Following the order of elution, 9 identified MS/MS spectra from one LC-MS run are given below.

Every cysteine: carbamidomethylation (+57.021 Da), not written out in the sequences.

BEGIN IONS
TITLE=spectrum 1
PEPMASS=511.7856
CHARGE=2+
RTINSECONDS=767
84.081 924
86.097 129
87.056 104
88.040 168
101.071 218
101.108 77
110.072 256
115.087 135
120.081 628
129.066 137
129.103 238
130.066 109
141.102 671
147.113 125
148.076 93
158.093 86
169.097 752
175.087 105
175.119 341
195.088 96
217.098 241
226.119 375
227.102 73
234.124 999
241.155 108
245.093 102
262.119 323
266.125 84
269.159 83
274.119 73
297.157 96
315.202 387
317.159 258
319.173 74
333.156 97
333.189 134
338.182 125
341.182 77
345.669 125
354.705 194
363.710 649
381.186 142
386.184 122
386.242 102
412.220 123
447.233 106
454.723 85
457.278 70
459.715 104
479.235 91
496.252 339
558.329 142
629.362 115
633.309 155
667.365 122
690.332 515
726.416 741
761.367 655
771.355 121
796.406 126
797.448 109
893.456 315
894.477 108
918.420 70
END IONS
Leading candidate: GAPAPATAAPAK [almost certain]
Ions assigned: {"147.11": "y1", "315.20": "y3", "386.24": "y4", "457.28": "y5", "558.33": "y6", "629.36": "y7", "726.42": "y8", "363.71": "y8²⁺", "797.45": "y9", "129.07": "b2", "226.12": "b3", "297.16": "b4", "129.10": "y1-H2O", "354.71": "y8-H2O²⁺", "447.23": "b6-H2O", "101.07": "a2", "269.16": "a4", "341.18": "int APAT", "412.22": "int PATAA", "84.08": "imm. K-NH3", "101.11": "imm. K"}
Apparently also in the isolation window: NFAGHYSAR [z=2] - y1 175.12, b2 262.12, b3 333.16, y3 333.19, y4 496.25, y5 633.31, y6 690.33, y7 761.37

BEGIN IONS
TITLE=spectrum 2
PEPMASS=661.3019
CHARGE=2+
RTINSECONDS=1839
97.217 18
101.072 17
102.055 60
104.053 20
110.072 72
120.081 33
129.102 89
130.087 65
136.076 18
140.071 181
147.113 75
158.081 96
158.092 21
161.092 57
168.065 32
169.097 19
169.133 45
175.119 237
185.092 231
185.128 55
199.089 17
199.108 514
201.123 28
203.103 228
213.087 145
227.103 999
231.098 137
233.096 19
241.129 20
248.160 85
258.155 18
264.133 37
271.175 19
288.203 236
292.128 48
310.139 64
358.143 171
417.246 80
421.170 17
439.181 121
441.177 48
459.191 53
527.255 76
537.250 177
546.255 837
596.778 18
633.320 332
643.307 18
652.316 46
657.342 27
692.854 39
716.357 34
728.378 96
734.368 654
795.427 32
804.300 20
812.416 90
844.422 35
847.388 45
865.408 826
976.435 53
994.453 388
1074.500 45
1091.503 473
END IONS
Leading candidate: ETPEMTSEELR [almost certain]
Ions assigned: {"175.12": "y1", "288.20": "y2", "417.25": "y3", "633.32": "y5", "734.37": "y6", "865.41": "y7", "994.45": "y8", "1091.50": "y9", "546.26": "y9²⁺", "596.78": "y10²⁺", "231.10": "b2", "158.09": "y1-NH3", "271.18": "y2-NH3", "716.36": "y6-H2O", "976.44": "y8-H2O", "537.25": "y9-H2O²⁺", "213.09": "b2-H2O", "310.14": "b3-H2O", "439.18": "b4-H2O", "102.06": "a1", "203.10": "a2", "199.11": "int TP", "227.10": "int PE", "233.10": "int MT", "358.14": "int PEM", "459.19": "int TPEM", "104.05": "imm. M"}

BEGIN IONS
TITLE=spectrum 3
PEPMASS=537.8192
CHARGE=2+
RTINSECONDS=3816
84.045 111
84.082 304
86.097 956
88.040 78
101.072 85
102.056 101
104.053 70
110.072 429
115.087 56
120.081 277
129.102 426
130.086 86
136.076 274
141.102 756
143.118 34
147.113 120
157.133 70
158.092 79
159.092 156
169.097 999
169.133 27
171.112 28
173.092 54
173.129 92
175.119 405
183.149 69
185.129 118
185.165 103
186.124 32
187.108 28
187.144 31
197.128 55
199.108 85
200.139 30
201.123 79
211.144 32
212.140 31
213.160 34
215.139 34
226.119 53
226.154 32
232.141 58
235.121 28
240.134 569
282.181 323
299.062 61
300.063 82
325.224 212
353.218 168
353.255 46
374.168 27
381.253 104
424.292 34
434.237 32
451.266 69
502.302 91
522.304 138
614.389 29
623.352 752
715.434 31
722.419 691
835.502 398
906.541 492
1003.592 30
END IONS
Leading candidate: APALVTAYLR [almost certain]
Ions assigned: {"175.12": "y1", "451.27": "y3", "522.30": "y4", "623.35": "y5", "722.42": "y6", "835.50": "y7", "906.54": "y8", "1003.59": "y9", "502.30": "y9²⁺", "169.10": "b2", "240.13": "b3", "353.22": "b4", "158.09": "y1-NH3", "434.24": "y3-NH3", "141.10": "a2", "212.14": "a3", "325.22": "a4", "157.13": "int AL-CO", "173.09": "int TA", "173.13": "int VT-CO", "185.13": "int AL", "185.17": "int LV-CO", "201.12": "int VT", "213.16": "int LV", "282.18": "int PAL", "86.10": "imm. L/I", "136.08": "imm. Y"}

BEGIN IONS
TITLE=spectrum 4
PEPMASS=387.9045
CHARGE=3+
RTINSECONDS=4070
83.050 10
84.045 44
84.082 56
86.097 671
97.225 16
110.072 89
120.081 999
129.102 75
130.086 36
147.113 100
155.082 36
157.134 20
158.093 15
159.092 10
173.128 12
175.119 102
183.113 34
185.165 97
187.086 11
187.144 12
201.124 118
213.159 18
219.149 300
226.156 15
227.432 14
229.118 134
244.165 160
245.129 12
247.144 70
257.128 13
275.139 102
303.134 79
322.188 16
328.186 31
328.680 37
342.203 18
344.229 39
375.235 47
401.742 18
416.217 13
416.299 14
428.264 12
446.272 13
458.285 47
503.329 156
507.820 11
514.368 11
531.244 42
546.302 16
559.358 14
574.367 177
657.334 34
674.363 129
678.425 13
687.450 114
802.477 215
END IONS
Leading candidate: FVIDLASLRK [almost certain]
Ions assigned: {"147.11": "y1", "416.30": "y3", "503.33": "y4", "574.37": "y5", "687.45": "y6", "344.23": "y6²⁺", "802.48": "y7", "401.74": "y7²⁺", "458.29": "y8²⁺", "507.82": "y9²⁺", "247.14": "b2", "129.10": "y1-H2O", "130.09": "y1-NH3", "219.15": "a2", "173.13": "int SL-CO", "183.11": "int SL-H2O", "185.17": "int VI-CO", "201.12": "int SL", "213.16": "int VI", "229.12": "int ID", "328.19": "int VID", "342.20": "int IDL", "428.26": "int ASLR", "84.08": "imm. K-NH3", "86.10": "imm. L/I", "120.08": "imm. F"}

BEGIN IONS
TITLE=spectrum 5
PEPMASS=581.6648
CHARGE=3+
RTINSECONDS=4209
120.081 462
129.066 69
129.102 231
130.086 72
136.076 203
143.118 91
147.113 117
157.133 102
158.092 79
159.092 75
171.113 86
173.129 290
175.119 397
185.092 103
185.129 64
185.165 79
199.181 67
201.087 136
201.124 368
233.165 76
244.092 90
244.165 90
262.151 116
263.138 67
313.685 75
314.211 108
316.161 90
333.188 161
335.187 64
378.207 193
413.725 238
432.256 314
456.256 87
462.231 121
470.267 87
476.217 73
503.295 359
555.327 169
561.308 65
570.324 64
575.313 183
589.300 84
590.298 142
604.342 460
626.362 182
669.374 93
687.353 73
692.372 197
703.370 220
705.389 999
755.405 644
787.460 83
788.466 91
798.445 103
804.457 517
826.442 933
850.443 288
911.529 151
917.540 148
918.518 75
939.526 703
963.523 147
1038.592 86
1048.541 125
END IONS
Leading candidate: RAVEVAEALVTTAVASR [almost certain]
Ions assigned: {"175.12": "y1", "262.15": "y2", "333.19": "y3", "432.26": "y4", "503.30": "y5", "604.34": "y6", "705.39": "y7", "804.46": "y8", "917.54": "y9", "456.26": "b4", "555.33": "b5", "626.36": "b6", "313.69": "b6²⁺", "755.41": "b7", "378.21": "b7²⁺", "826.44": "b8", "413.73": "b8²⁺", "939.53": "b9", "470.27": "b9²⁺", "1038.59": "b10", "570.32": "b11²⁺", "158.09": "y1-NH3", "316.16": "y3-NH3", "798.45": "a8", "911.53": "a9", "143.12": "int AV-CO", "157.13": "int AL-CO", "171.11": "int AV", "173.13": "int VT-CO", "185.13": "int AL", "201.09": "int AE", "201.12": "int VT"}

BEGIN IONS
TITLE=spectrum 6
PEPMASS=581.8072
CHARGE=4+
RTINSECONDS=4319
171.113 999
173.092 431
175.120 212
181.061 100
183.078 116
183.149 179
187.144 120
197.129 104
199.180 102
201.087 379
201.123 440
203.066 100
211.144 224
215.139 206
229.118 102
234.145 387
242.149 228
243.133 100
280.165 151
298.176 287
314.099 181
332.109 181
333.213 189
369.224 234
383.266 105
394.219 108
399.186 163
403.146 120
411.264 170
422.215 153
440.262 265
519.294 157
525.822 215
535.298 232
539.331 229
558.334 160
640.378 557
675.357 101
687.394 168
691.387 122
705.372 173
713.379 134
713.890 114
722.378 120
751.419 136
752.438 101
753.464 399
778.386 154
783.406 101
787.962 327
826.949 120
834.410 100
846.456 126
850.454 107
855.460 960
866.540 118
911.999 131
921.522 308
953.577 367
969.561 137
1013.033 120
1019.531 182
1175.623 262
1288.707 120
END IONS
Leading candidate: VAESDIGGGLHLGVGKEWWVSK [almost certain]
Ions assigned: {"234.15": "y2", "333.21": "y3", "519.29": "y4", "705.37": "y5", "834.41": "y6", "1019.53": "y8", "1175.62": "y10", "1288.71": "y11", "713.38": "y12²⁺", "826.95": "y15²⁺", "855.46": "y16²⁺", "912.00": "y17²⁺", "1013.03": "y19²⁺", "171.11": "b2", "846.46": "y16-H2O²⁺", "314.10": "int ESD-H2O", "332.11": "int ESD", "403.15": "int AESD"}

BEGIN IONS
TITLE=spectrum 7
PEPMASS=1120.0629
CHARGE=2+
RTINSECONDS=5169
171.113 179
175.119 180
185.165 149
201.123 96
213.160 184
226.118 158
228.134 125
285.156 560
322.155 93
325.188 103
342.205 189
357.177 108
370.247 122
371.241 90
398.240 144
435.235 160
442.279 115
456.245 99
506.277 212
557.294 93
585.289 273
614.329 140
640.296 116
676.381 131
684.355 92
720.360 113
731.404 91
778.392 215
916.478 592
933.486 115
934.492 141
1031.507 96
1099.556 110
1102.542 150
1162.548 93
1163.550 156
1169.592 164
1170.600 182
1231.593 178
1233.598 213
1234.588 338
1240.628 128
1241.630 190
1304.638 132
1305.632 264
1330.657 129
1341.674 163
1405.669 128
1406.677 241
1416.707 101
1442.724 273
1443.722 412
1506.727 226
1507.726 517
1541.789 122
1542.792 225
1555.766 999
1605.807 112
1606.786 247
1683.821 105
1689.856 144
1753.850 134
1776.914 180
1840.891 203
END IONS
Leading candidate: LVEVDGAPQVEADPVAEMLEK [almost certain]
Ions assigned: {"720.36": "y6", "916.48": "y8", "1031.51": "y9", "1102.54": "y10", "1231.59": "y11", "1330.66": "y12", "1555.77": "y14", "778.39": "y14²⁺", "1683.82": "y16", "213.16": "b2", "342.21": "b3", "684.36": "b7", "1305.63": "b13-H2O", "185.17": "a2", "226.12": "int GAP", "325.19": "int PQV", "357.18": "int QVE", "640.30": "int PQVEAD"}

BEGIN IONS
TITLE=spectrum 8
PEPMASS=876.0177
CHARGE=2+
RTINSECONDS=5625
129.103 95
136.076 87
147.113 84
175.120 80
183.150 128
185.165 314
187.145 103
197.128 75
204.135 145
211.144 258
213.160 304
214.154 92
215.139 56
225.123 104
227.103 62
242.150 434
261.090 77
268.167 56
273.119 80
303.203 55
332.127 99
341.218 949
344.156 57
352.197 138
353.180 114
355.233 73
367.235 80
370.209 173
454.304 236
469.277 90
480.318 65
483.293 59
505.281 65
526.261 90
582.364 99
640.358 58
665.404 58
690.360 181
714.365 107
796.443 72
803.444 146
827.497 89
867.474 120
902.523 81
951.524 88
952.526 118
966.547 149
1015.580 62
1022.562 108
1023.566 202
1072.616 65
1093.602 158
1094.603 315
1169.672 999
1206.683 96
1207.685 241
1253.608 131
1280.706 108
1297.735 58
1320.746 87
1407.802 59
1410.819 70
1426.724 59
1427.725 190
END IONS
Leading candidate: VLQLQPGLVLGQMAVGK [almost certain]
Ions assigned: {"147.11": "y1", "204.14": "y2", "303.20": "y3", "505.28": "y5", "690.36": "y7", "803.44": "y8", "1072.62": "y11", "1169.67": "y12", "1297.74": "y13", "1410.82": "y14", "213.16": "b2", "341.22": "b3", "454.30": "b4", "582.36": "b5", "129.10": "y1-H2O", "1280.71": "y13-NH3", "185.17": "a2", "214.15": "int LQ-CO", "242.15": "int LQ", "268.17": "int PGL", "355.23": "int LQL", "367.24": "int PGLV", "370.21": "int QLQ", "480.32": "int PGLVL", "483.29": "int LQLQ"}
Apparently also in the isolation window: ASNASLIAAFTLSGVTAR [z=2] - y1 175.12, b3 273.12, b4 344.16, y9 951.52, y10 1022.56, y11 1093.60, y12 1206.68

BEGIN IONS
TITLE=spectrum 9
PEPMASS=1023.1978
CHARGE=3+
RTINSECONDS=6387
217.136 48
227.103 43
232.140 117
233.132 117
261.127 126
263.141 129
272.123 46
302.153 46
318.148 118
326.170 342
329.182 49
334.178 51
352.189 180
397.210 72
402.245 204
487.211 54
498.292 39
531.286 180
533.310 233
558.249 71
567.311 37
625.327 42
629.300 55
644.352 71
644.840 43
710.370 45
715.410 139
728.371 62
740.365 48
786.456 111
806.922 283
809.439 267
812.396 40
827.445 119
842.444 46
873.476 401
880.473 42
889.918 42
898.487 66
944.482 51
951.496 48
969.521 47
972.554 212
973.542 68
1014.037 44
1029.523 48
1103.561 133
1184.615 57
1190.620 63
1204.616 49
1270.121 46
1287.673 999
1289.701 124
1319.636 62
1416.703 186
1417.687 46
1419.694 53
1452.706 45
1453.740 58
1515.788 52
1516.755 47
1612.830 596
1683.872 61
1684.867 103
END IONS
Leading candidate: ALAELETVAAGGTAEAPVEPSMVSAAIEGLGR [almost certain]
Ions assigned: {"232.14": "y2", "402.25": "y4", "531.29": "y5", "715.41": "y7", "786.46": "y8", "873.48": "y9", "972.55": "y10", "1190.62": "y12", "1287.67": "y13", "644.35": "y13²⁺", "1416.70": "y14", "1515.79": "y15", "1612.83": "y16", "806.92": "y16²⁺", "1683.87": "y17", "842.44": "y17²⁺", "498.29": "b5", "728.37": "b7", "827.45": "b8", "898.49": "b9", "969.52": "b10", "1184.62": "b13", "710.37": "b7-H2O", "809.44": "b8-H2O", "880.47": "b9-H2O", "951.50": "b10-H2O", "227.10": "int EP", "272.12": "int AEA", "318.15": "int SMV", "326.17": "int PVE", "329.18": "int VSAA", "397.21": "int EAPV", "1684.87": "y17 M+1"}

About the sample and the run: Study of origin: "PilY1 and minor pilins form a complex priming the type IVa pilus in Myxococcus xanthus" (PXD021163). Taxon: Myxococcus xanthus DK 1622. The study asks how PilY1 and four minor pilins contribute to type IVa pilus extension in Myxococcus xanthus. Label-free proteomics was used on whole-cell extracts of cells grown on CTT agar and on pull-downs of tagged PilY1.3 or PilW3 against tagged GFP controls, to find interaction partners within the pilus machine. Sample details: strain: DK1622 derivative. The digesting enzyme was trypsin. Data acquired on Q Exactive.